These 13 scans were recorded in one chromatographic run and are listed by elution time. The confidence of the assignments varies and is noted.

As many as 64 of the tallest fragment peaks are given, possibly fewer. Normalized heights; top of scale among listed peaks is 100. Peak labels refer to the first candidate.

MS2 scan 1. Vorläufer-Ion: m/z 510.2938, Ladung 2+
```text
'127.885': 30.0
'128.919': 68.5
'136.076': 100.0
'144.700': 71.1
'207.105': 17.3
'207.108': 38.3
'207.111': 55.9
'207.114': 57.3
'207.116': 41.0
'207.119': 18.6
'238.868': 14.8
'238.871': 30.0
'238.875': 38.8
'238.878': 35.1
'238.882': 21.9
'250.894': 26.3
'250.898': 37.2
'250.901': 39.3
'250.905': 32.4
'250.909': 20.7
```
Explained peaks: -
Peptide: no confident match

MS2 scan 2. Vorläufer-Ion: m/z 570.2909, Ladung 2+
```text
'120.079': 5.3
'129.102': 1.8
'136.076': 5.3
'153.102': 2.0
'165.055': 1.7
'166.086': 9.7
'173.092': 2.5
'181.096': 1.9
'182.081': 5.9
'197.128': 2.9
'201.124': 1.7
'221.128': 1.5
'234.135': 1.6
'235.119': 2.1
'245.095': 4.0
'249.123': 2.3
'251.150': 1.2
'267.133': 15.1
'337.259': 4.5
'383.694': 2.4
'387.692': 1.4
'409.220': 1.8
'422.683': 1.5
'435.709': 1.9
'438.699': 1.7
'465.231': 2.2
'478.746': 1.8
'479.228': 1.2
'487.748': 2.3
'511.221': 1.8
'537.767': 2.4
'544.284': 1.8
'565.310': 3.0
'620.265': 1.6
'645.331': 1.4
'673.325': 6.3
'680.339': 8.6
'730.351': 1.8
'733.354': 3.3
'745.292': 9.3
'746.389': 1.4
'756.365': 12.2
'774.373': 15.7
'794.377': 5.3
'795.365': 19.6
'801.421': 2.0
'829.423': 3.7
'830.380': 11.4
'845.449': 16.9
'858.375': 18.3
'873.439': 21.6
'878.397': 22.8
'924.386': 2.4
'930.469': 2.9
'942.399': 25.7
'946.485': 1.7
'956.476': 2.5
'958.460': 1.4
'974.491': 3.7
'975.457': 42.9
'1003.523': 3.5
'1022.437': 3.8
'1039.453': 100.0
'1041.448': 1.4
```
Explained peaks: F immonium = 120.08; y(1) = 166.09; b(2) = 173.09; y(2)-18 = 249.12; y(2) = 267.13; b(7)(2+) = 387.69; b(9)-18(2+) = 478.75; b(9)(2+) = 487.75; b(5) = 544.28; a(6) = 645.33; b(6) = 673.33; b(7)-18 = 756.37; b(7) = 774.37; a(8) = 845.45; b(8) = 873.44; b(9)-18 = 956.48; b(9) = 974.49
Peptide: TARSQETVTF
Estimated confidence: probable, 95%
Intensity explained: 26%
Probably co-isolated: VPM[Oxidation]DDRNLY/2 at m/z 569.77, with y(1) = 182.08; b(2) = 197.13; y(4) = 565.31; y(5) = 680.34; y(6) = 795.37; y(7) = 942.40; y(8) = 1039.45

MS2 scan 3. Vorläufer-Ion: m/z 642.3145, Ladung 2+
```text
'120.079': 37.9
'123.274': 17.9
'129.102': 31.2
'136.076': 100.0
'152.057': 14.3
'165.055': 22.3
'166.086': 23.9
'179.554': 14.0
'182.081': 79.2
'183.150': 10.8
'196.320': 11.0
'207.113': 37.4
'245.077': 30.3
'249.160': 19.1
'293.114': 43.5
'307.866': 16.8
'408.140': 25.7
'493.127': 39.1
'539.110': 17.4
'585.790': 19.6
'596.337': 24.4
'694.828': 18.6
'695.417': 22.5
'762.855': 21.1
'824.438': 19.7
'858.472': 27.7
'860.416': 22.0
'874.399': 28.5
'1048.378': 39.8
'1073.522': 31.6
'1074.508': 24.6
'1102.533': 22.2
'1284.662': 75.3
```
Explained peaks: Y immonium = 136.08; y(1) = 182.08; a(2) = 183.15; y(2)-18 = 293.11; y(3)-18 = 408.14; b(5) = 596.34; b(6) = 695.42; b(7) = 858.47; b(9) = 1102.53
Peptide: LPKQEVYDEY
Estimated confidence: probable, 90%
Intensity explained: 36%

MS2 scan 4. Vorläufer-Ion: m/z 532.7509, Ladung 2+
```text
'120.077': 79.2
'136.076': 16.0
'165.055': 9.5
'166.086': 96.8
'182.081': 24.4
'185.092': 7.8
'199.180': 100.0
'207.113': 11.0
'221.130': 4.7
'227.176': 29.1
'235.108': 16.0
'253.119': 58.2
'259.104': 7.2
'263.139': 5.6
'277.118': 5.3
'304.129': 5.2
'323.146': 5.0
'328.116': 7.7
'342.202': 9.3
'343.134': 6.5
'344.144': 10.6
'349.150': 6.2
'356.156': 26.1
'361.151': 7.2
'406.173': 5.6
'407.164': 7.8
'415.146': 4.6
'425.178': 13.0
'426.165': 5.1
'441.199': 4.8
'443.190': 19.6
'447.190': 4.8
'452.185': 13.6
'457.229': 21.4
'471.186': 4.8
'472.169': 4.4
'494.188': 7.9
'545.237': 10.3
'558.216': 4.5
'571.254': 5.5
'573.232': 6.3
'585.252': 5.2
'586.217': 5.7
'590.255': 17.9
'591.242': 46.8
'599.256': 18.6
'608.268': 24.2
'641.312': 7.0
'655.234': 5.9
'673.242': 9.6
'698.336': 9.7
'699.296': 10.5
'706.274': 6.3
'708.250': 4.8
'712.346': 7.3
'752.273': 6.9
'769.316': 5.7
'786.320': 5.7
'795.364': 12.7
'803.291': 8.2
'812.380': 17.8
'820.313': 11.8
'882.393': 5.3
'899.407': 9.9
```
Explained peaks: y(1) = 166.09; PS internal = 185.09; a(2) = 199.18; b(2) = 227.18; y(2)-18 = 235.11; y(2) = 253.12; SGN internal = 259.10; DDP internal = 328.12; b(3) = 342.20; IDD internal = 344.14; y(3)-18 = 349.15; PSGN internal = 356.16; y(4)-18 = 406.17; DDPS internal = 415.15; IDDP internal = 441.20; PSGNS internal = 443.19; b(4) = 457.23; y(5)-17 = 494.19; y(6)-18 = 590.26; y(6)-17 = 591.24; y(6) = 608.27; b(6) = 641.31; b(7) = 698.34; y(7)-17 = 706.27; b(8) = 812.38; y(8)-18 = 820.31; b(9)-17 = 882.39; b(9) = 899.41
Peptide: IIDDPSGNSF
Estimated confidence: probable, 95%
Intensity explained: 62%

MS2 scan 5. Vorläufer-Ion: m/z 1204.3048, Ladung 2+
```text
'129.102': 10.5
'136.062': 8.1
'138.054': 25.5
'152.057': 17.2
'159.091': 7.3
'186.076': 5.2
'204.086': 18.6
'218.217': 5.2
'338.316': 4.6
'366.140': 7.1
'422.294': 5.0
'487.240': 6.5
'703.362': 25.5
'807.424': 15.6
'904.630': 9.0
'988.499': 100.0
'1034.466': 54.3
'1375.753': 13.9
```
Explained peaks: -
Peptide: no peptide assigned

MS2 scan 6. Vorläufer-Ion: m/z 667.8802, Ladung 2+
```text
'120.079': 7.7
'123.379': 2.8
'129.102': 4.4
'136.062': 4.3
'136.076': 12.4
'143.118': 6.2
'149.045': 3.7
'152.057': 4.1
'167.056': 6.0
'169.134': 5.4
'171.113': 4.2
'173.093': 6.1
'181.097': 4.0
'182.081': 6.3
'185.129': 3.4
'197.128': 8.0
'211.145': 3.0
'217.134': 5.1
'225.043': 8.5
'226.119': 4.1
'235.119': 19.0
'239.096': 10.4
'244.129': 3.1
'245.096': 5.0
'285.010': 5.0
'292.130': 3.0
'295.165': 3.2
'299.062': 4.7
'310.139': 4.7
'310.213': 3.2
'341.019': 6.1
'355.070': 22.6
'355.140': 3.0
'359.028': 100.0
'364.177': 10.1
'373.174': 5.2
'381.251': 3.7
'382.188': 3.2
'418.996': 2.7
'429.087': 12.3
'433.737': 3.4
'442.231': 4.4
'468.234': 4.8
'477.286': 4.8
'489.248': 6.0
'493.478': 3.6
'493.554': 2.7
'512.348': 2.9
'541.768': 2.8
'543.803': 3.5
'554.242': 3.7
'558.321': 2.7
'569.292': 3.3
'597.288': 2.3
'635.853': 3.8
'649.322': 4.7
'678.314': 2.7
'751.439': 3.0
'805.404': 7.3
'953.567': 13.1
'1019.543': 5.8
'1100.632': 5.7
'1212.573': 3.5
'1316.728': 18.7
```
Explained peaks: F immonium = 120.08; y(2)-18 = 185.13; b(2) = 235.12; b(3)-18 = 364.18; b(3) = 382.19; y(9)(2+) = 477.29; y(5) = 512.35; b(7)-18 = 805.40; y(9) = 953.57; b(9) = 1019.54; y(10) = 1100.63
Peptide: HPFPESKPVLAL
Estimated confidence: probable, 85%
Intensity explained: 18%

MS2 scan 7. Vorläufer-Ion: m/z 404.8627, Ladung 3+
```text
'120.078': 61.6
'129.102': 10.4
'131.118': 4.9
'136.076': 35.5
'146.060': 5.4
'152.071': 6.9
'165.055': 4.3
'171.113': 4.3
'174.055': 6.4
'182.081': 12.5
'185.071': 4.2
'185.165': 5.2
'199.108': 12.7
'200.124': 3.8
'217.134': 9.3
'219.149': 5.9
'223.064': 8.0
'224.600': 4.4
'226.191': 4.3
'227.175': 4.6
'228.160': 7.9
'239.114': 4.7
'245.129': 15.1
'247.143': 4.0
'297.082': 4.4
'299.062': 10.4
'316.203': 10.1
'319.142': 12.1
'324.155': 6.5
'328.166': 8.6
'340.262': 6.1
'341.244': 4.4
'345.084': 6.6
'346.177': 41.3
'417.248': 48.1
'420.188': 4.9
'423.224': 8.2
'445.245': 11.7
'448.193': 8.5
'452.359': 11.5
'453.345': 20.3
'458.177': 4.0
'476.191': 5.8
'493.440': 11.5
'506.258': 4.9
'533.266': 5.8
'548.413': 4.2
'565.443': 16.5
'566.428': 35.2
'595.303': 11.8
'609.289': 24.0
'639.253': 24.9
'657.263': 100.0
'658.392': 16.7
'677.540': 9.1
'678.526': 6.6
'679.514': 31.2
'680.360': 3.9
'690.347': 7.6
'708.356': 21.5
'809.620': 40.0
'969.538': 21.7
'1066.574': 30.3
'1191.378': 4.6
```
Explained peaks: -
Peptide: no reliable match

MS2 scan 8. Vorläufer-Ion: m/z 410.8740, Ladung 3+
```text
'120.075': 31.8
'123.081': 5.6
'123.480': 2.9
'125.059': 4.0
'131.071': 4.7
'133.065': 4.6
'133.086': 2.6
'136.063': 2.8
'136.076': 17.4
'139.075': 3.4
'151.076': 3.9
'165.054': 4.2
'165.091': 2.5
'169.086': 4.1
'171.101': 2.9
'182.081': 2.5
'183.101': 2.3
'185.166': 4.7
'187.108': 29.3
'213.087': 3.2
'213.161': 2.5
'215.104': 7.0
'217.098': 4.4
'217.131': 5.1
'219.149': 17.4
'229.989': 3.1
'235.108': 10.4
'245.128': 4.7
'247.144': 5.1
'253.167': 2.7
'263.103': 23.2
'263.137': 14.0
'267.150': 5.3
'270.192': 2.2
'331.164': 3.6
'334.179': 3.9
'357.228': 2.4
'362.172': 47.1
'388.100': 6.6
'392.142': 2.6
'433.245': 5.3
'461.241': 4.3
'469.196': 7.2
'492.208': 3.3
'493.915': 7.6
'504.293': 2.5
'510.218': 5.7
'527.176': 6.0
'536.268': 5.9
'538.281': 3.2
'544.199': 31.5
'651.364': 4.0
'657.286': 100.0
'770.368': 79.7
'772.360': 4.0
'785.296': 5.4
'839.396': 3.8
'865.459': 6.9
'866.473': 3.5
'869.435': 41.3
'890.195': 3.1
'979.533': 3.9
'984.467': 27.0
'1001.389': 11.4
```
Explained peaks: Y immonium = 136.08; y(2) = 187.11; y(6)(2+) = 334.18; b(3) = 362.17; a(4) = 433.25; b(4) = 461.24; y(7) = 770.37; y(8) = 869.44
Peptide: YPTVCMVHLPA
Estimated confidence: possible, 55%

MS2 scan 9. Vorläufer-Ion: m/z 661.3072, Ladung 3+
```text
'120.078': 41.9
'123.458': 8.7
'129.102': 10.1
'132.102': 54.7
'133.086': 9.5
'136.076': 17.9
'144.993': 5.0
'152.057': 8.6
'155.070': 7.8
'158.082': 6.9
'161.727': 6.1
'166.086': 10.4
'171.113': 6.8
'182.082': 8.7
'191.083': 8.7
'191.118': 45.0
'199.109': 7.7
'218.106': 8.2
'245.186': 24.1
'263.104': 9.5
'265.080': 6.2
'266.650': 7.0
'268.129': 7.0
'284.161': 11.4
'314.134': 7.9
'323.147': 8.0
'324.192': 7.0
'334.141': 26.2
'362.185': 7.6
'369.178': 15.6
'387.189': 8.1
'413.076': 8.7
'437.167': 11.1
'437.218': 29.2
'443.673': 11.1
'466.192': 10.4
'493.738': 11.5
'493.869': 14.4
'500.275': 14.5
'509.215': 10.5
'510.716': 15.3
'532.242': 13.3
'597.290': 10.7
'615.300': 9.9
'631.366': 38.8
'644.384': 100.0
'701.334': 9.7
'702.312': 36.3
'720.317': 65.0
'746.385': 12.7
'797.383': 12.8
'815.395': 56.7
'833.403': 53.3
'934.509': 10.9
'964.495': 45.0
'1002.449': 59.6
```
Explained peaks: -
Peptide: no reliable match

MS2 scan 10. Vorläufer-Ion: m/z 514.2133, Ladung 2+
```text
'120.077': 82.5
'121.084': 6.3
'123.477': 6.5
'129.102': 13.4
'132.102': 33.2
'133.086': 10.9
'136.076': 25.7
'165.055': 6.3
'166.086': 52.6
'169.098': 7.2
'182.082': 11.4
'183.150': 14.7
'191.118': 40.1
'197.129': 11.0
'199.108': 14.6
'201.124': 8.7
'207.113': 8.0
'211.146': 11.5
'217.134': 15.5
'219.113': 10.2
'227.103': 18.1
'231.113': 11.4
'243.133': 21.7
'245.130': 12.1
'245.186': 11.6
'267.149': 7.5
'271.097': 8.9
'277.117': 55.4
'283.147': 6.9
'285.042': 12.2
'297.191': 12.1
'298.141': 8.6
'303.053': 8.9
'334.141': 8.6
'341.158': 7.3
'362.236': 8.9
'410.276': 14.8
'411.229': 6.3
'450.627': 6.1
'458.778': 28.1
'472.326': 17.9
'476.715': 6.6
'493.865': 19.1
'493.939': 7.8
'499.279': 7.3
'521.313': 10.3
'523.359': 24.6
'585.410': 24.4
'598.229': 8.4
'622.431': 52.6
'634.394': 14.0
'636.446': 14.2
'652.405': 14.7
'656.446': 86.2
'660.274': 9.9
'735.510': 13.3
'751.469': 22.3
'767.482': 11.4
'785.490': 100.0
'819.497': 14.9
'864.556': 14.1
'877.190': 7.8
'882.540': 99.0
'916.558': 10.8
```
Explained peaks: -
Peptide: unidentified

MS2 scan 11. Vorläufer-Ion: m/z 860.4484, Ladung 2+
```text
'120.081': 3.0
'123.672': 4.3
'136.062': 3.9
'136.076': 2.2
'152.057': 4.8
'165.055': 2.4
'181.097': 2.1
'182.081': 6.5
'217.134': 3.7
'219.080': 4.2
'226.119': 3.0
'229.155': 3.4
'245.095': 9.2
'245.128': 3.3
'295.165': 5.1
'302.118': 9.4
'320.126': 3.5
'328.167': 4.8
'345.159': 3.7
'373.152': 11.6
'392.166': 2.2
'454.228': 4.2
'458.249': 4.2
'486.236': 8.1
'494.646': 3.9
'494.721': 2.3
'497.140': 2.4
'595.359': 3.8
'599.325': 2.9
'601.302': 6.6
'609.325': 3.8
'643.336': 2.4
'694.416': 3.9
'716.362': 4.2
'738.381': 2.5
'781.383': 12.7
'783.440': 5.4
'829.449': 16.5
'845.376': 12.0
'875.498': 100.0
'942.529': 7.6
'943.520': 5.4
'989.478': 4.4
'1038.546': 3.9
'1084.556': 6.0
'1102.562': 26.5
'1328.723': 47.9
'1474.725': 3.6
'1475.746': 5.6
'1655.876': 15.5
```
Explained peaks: F immonium = 120.08; Y immonium = 136.08; y(1) = 182.08; a(2) = 217.13; PQ internal = 226.12; PM[Oxidation] internal = 245.10; b(2) = 245.13; b(3)-64 = 328.17; M[Oxidation]PQ internal = 373.15; b(3) = 392.17; PQLD internal = 454.23; M[Oxidation]PQL internal = 486.24; PRVLE internal = 595.36; y(12)(2+) = 738.38; b(7)-64 = 781.38; y(7) = 875.50; y(11) = 1328.72; y(12) = 1475.75
Peptide: FPM[Oxidation]PQLDPRVLEVY
Estimated confidence: probable, 85%
Intensity explained: 55%

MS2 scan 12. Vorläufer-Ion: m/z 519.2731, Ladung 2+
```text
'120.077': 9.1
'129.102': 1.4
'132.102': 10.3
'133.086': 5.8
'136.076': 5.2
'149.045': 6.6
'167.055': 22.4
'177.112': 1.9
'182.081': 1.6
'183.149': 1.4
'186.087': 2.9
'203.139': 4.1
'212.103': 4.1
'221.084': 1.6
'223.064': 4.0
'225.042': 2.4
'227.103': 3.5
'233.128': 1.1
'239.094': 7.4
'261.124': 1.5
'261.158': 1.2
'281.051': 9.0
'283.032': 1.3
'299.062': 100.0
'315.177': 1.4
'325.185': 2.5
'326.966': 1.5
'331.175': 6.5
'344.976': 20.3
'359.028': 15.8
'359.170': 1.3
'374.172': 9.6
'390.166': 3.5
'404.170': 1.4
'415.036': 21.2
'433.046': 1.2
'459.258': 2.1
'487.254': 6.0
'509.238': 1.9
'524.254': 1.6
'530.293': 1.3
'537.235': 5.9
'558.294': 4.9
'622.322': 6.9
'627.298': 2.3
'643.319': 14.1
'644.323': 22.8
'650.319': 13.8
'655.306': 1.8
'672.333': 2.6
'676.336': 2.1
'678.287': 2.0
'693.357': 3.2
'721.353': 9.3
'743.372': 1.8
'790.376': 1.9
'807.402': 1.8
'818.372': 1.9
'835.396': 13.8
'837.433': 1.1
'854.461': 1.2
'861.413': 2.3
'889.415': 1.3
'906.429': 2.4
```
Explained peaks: y(1) = 132.10; Y immonium = 136.08; y(2) = 203.14; a(2) = 233.13; b(2) = 261.12; b(3) = 390.17; a(4) = 509.24; b(4) = 537.24; a(5) = 622.32; b(5) = 650.32; a(6) = 693.36; b(6) = 721.35; a(7) = 807.40; b(7)-17 = 818.37; b(7) = 835.40; b(8)-17 = 889.42; b(8) = 906.43
Peptide: YPEFLANAL
Estimated confidence: confident, 98%
Intensity explained: 20%

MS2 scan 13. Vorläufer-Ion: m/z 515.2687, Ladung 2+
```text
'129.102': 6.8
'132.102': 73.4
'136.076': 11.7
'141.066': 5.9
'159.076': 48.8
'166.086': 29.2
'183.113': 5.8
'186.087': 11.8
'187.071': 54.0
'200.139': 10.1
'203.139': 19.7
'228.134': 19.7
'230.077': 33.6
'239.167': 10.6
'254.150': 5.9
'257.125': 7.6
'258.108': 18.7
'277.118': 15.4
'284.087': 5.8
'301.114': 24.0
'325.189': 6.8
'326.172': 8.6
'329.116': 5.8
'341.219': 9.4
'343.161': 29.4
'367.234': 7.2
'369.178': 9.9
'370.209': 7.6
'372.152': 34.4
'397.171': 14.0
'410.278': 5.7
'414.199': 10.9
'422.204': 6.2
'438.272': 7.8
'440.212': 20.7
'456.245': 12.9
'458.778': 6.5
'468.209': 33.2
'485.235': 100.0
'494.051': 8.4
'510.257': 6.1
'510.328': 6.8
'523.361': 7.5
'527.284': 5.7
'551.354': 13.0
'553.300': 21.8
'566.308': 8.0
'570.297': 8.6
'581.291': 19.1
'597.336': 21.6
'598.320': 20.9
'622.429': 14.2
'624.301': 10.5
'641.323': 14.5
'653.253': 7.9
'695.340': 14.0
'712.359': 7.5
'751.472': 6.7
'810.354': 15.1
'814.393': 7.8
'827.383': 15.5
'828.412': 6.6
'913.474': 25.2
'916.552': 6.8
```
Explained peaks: y(1) = 132.10; a(2) = 159.08; AN internal = 186.09; b(2) = 187.07; NL-28 internal = 200.14; y(2) = 203.14; NL internal = 228.13; ND internal = 230.08; AAN internal = 257.13; b(3) = 258.11; NDA internal = 301.11; NLL internal = 341.22; LND internal = 343.16; AANL internal = 370.21; b(4) = 372.15; y(4)-18 = 414.20; LLND internal = 456.25; b(5)-17 = 468.21; b(5) = 485.24; y(5)-18 = 527.28; b(6)-17 = 581.29; b(6) = 598.32; b(7)-17 = 695.34; b(7) = 712.36; b(8)-17 = 810.35; b(8) = 827.38
Peptide: DAANLLNDAL
Estimated confidence: confident, 99%
Intensity explained: 62%

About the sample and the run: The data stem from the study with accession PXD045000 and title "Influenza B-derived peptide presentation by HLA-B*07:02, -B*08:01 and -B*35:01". Derived from Homo sapiens. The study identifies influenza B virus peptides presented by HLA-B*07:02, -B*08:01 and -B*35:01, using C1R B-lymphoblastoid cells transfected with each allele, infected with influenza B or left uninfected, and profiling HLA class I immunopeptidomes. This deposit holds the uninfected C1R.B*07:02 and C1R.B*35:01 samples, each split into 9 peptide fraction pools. Experimental condition: strain: C1R.B*35:01; material: B-lymphoblastoid cells; genotype: transfected with HLA-B*35:01; treatment: uninfected; extract: HLA class I peptides immunopurified with W6/32 antibody; fraction: pool 4. Digestion: none; peptides measured without protease treatment. Note that the instrument was Q Exactive.